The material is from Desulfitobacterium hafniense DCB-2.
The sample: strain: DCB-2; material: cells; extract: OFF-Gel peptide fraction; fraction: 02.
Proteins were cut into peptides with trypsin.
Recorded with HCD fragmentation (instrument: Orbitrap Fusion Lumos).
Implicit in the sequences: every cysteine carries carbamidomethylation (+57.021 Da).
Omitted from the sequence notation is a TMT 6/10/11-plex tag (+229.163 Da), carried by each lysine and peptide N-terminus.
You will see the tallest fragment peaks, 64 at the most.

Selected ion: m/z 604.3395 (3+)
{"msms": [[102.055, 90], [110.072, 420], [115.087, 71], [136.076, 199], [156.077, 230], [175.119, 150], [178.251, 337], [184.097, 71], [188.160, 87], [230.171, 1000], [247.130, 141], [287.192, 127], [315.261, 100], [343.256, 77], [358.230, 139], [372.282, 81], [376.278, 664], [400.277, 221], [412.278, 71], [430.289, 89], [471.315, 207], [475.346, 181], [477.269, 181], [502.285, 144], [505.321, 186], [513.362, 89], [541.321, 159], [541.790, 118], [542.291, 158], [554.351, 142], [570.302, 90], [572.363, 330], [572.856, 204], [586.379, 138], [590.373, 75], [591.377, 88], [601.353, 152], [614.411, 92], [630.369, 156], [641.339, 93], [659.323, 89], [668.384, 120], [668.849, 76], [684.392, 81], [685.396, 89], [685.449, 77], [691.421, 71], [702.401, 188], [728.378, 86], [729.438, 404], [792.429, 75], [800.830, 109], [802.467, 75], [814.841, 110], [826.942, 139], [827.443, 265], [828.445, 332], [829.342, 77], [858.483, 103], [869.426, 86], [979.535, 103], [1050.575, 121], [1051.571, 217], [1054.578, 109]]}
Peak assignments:
376.278: y1
505.321: y2
668.384: y3
477.269: y5^2
541.790: y6^2
287.192: b1
400.277: b2
513.362: b3
614.411: b4
729.438: b5
858.483: b6
372.282: a2
102.055: immonium E
136.076: immonium Y
230.171: tag ion
542.291: y6^2 iso1
Call: GLITDEERYEK
P(correct): 99%
Mods: only the fixed ones
Elemental formula: C74[13C]8H133N17[15N]2O26
Theoretical neutral mass: 1809.9878 Da
Backbone bonds with an ion: 9 of 10
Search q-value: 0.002
From protein: DNA-directed RNA polymerase subunit beta' (rpoC, Q250N9)
Organism: Desulfitobacterium hafniense
Order taken from the database: E7-R8